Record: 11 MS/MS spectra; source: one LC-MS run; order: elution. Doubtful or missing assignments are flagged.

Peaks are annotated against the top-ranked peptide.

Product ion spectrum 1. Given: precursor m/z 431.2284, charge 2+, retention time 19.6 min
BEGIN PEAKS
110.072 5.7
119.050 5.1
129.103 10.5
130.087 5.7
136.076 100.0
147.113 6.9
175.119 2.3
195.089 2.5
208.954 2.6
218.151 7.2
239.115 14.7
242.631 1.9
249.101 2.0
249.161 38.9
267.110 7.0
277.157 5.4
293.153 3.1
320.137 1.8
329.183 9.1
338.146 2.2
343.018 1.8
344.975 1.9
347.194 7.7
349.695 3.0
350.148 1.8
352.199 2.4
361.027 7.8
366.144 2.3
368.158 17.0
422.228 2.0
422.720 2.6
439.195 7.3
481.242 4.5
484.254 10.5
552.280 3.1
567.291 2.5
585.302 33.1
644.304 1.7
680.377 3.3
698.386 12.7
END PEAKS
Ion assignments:
- y1, 147.113
- y2, 218.151
- y3, 347.194
- y4, 484.254
- y4(2+), 242.631
- y5, 585.302
- y5(2+), 293.153
- y6, 698.386
- y6(2+), 349.695
- b2, 277.157
- b5, 644.304
- y1-H2O, 129.103
- y1-NH3, 130.087
- y3-H2O, 329.183
- y5-H2O, 567.291
- y6-H2O, 680.377
- a2, 249.161
- precursor-H2O(2+), 422.228
- precursor-NH3(2+), 422.720
- internal TH, 239.115
- internal HE-H2O, 249.101
- internal HE, 267.110
- internal HEA-H2O, 320.137
- internal HEA, 338.146
- internal THE-H2O, 350.148
- internal LTH, 352.199
- internal THE, 368.158
- internal THEA, 439.195
- internal LTHE, 481.242
- H immonium, 110.072
- Y immonium, 136.076
Call: YLTHEAK - very strong, 99%

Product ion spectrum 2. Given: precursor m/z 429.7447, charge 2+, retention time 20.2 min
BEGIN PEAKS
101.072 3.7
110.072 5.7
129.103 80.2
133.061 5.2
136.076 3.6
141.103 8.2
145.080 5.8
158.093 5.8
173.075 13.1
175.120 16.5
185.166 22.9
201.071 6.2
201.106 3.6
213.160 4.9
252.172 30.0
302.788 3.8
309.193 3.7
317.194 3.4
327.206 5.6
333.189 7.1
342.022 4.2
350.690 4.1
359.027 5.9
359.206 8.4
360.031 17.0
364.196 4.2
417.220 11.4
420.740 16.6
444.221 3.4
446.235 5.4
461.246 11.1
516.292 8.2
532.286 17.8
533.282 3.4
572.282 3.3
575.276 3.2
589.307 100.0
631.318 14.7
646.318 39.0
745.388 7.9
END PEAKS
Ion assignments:
- y1, 175.120
- y3, 333.189
- y4, 461.246
- y5, 532.286
- y6, 589.307
- y7(2+), 359.206
- b3, 327.206
- y1-NH3, 158.093
- y4-NH3, 444.221
- y6-NH3, 572.282
- y7-NH3(2+), 350.690
- b2-H2O, 252.172
- b3-H2O, 309.193
- precursor-H2O(2+), 420.740
- Q immonium, 101.072
Call: [Formyl]-LKGAQTGR - strong, 90%

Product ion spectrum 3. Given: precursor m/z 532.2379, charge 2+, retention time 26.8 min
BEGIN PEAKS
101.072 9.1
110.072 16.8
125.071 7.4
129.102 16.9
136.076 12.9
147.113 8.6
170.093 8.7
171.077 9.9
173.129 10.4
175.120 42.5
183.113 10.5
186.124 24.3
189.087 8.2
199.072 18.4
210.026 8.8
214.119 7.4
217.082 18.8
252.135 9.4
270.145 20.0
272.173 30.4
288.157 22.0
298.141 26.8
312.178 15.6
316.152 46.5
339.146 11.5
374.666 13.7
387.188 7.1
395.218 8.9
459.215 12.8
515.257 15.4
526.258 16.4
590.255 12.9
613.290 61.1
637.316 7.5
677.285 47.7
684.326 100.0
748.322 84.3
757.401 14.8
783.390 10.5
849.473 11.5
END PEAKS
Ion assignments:
- y1, 175.120
- y2, 312.178
- y3, 459.215
- y4, 590.255
- y5, 677.285
- y5(2+), 339.146
- y6, 748.322
- y6(2+), 374.666
- b2, 217.082
- b3, 316.152
- b4, 387.188
- y3-CH4SO, 395.218
- y4-CH4SO, 526.258
- y5-CH4SO, 613.290
- y6-CH4SO, 684.326
- y7-CH4SO, 783.390
- b2-H2O, 199.072
- b3-H2O, 298.141
- a2, 189.087
- a3, 288.157
- H immonium, 110.072
Call: [Formyl]-STVASMM[Oxidation]HR - strong, 85%

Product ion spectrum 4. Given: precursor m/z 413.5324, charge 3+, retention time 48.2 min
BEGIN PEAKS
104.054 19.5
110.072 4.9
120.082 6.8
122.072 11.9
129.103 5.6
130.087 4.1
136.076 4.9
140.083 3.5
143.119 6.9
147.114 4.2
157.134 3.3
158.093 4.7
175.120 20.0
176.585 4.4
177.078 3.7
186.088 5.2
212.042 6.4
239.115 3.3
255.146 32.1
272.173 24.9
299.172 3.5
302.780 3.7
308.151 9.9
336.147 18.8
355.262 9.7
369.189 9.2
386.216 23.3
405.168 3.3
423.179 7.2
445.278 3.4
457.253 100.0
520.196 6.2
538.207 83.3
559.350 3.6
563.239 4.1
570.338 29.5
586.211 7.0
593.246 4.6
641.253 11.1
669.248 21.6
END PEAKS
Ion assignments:
- y1, 175.120
- y2, 272.173
- y3, 386.216
- y4, 457.253
- y5, 570.338
- b3, 423.179
- b4, 538.207
- b5, 669.248
- y1-NH3, 158.093
- y2-NH3, 255.146
- y3-NH3, 369.189
- b3-H2O, 405.168
- b4-H2O, 520.196
- a5, 641.253
- internal AN, 186.088
- internal LAN, 299.172
- M immonium, 104.054
- H immonium, 110.072
Call: [Formyl]-HWADMLANPR - strong, 90%

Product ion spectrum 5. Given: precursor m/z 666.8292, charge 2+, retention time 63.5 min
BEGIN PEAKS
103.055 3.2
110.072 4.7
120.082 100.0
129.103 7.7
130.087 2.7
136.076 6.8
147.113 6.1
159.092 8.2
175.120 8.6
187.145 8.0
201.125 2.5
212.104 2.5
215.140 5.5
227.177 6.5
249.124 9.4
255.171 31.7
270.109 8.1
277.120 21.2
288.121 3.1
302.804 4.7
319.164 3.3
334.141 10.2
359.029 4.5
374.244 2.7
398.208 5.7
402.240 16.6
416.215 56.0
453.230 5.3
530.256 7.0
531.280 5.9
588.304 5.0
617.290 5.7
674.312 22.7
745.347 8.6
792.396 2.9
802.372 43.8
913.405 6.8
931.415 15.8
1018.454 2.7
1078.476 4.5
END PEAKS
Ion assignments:
- y1, 147.113
- y3, 319.164
- y4, 416.215
- y5, 530.256
- y6, 617.290
- y7, 674.312
- y8, 745.347
- y9, 802.372
- y10, 931.415
- y11, 1078.476
- b2, 255.171
- b3, 402.240
- b4, 531.280
- b5, 588.304
- y1-H2O, 129.103
- y1-NH3, 130.087
- y4-H2O, 398.208
- y10-H2O, 913.405
- a2, 227.177
- a3, 374.244
- internal NP, 212.104
- internal FE-CO, 249.124
- internal PGD, 270.109
- internal FE, 277.120
- internal FEG, 334.141
- F immonium, 120.082
Call: [Formyl]-LLFEGAGSNPGDK - strong, 90%

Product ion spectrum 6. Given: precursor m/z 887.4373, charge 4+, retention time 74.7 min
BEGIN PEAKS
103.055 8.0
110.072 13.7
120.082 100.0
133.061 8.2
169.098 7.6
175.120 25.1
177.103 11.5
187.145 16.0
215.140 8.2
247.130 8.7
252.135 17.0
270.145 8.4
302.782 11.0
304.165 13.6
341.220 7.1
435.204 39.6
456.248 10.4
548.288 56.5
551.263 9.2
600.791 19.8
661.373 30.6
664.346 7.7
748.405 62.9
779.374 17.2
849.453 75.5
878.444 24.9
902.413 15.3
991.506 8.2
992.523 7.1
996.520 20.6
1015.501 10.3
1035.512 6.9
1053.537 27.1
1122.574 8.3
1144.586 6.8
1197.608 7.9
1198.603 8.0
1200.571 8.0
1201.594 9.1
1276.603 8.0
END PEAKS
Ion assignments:
- y1, 175.120
- y2, 304.165
- y3, 435.204
- y4, 548.288
- y5, 661.373
- y6, 748.405
- y7, 849.453
- y8, 996.520
- y9, 1053.537
- y11, 1197.608
- b3, 341.220
- b4, 456.248
- b8, 902.413
- b9, 1015.501
- b11, 1200.571
- b11(2+), 600.791
- y10-H2O, 1122.574
- H immonium, 110.072
- F immonium, 120.082
- y11 isotope, 1198.603
Call: [Formyl]-KLADQC[Carbamidomethyl]TGLQGFLVFHSFGGGTGSGFTSLLMER - weak, 40%

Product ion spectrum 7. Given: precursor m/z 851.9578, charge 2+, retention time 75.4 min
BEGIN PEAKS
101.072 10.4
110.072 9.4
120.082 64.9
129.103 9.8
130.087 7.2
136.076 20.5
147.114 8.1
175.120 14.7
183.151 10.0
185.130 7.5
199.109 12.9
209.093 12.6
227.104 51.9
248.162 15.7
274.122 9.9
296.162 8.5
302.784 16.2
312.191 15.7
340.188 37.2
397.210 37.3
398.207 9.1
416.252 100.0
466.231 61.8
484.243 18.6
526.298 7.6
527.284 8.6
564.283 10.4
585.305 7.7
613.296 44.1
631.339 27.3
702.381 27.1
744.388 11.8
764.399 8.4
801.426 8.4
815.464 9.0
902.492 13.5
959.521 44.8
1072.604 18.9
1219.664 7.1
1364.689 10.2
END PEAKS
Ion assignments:
- y1, 147.114
- y2, 248.162
- y4, 416.252
- y6, 631.339
- y7, 702.381
- y8, 815.464
- y9, 902.492
- y10, 959.521
- y11, 1072.604
- y12, 1219.664
- b2, 227.104
- b3, 340.188
- b4, 397.210
- b5, 484.243
- b7, 744.388
- b8, 801.426
- y1-H2O, 129.103
- y1-NH3, 130.087
- y5-H2O, 526.298
- y5-NH3, 527.284
- b2-H2O, 209.093
- b5-H2O, 466.231
- b6-H2O, 613.296
- a2, 199.109
- a3, 312.191
- internal LA, 185.130
- internal QPAT, 398.207
- Q immonium, 101.072
- F immonium, 120.082
Call: [Formyl]-TPIGSFLGSLASQPATK - strong, 90%

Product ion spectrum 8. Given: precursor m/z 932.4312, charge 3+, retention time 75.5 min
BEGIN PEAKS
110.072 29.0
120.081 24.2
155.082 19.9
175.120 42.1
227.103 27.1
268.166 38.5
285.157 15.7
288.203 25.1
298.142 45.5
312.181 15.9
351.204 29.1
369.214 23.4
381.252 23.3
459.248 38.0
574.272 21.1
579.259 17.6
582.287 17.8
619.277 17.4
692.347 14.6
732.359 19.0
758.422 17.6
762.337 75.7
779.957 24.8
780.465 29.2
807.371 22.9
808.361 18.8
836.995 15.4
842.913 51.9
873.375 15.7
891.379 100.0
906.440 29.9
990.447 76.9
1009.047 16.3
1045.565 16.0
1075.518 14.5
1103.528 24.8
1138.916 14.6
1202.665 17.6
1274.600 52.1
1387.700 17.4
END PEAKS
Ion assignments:
- y1, 175.120
- y2, 312.181
- y3, 459.248
- y4, 574.272
- y6, 762.337
- y7, 891.379
- y8, 990.447
- y9, 1103.528
- y11, 1274.600
- y12, 1387.700
- y15(2+), 842.913
- y7-H2O, 873.375
- internal PG, 155.082
- internal EP, 227.103
- internal PGL, 268.166
- internal LGN, 285.157
- internal PEA, 298.142
- internal PGLT, 369.214
- internal PEALGN, 582.287
- H immonium, 110.072
- F immonium, 120.081
Call: IC[Trioxidation]DPGLTSFEPEALGNLVEGMDFHR - very weak, 35%

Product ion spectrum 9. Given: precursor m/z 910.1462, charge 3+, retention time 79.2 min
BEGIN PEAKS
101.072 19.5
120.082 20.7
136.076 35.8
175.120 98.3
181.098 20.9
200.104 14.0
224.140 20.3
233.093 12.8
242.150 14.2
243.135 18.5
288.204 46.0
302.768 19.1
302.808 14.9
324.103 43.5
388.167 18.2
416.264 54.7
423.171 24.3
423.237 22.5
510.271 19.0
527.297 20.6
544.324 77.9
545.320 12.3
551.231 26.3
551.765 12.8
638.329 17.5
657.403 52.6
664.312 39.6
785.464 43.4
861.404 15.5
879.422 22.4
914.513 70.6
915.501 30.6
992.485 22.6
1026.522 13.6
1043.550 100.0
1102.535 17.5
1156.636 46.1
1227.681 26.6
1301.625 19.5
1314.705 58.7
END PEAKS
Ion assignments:
- y1, 175.120
- y2, 288.204
- y3, 416.264
- y4, 544.324
- y5, 657.403
- y6, 785.464
- y7, 914.513
- y8, 1043.550
- y9, 1156.636
- y10, 1227.681
- y11, 1314.705
- b2, 324.103
- b3, 423.171
- b4, 551.231
- b5, 664.312
- b7, 861.404
- b9, 1102.535
- b11, 1301.625
- y4-NH3, 527.297
- y8-NH3, 1026.522
- internal QA, 200.104
- internal QL, 242.150
- internal LE, 243.135
- internal C[Carbamidomethyl]VQ, 388.167
- Q immonium, 101.072
- Y immonium, 136.076
Call: YC[Carbamidomethyl]VQLS[Dehydrated]QIQAQISALEEQLQQIR - moderate, 75%

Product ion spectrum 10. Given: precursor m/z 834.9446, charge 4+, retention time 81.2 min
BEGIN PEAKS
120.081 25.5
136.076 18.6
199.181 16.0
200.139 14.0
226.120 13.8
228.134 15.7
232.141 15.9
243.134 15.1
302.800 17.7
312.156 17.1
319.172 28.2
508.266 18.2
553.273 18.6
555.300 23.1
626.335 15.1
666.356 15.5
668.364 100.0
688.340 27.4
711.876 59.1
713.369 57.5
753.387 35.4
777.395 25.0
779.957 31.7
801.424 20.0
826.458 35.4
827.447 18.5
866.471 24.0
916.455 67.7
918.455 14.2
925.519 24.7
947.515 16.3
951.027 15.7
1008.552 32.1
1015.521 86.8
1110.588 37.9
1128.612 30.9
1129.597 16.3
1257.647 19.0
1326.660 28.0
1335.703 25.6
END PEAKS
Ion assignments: none
Call: no reliable match

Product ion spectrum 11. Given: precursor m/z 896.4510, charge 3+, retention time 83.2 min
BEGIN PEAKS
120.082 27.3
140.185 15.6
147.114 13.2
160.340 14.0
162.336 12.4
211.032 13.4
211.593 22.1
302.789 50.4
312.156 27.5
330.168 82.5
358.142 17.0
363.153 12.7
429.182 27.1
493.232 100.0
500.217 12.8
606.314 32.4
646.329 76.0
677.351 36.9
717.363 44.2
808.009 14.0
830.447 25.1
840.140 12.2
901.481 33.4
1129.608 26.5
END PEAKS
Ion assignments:
- y1, 147.114
- y6, 646.329
- y7, 717.363
- y8, 830.447
- y9, 901.481
- y11, 1129.608
- b3, 330.168
- b4, 493.232
- b5, 606.314
- b6, 677.351
- b3-H2O, 312.156
- internal PME, 358.142
- internal APME, 429.182
- internal PMEAA, 500.217
- F immonium, 120.082
Call: [Formyl]-TSLYLAASASAEFFADIALAPMEAAK - weak, 40%

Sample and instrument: The study covers Mus musculus and Rattus norvegicus. Brain or neuron membrane fractions solubilized in CL-91, affinity-purified, run briefly on SDS-PAGE, lanes cut in two sections, in-gel trypsin digest; nanoLC C18, acetic acid/acetonitrile gradient, Orbitrap Elite (CID top10) or Q Exactive HF-X (HCD top25), positive mode. The sample was digested using trypsin. How were the ions fragmented? By HCD.